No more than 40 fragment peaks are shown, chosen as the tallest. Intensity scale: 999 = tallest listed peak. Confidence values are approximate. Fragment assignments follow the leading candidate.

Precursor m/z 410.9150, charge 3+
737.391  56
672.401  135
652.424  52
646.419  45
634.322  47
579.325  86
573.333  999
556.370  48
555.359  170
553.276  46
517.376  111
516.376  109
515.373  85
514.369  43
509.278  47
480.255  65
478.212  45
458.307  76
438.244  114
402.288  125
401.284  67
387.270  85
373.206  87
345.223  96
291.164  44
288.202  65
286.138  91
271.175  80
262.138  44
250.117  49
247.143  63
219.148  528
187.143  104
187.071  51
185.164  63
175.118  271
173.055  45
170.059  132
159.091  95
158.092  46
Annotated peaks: no ion series assigned
Interpretation: no confident match
Precursor neutral mass: 1229.723 Da

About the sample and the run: Cleavage enzyme: trypsin. What were the spectra measured on? Q Exactive.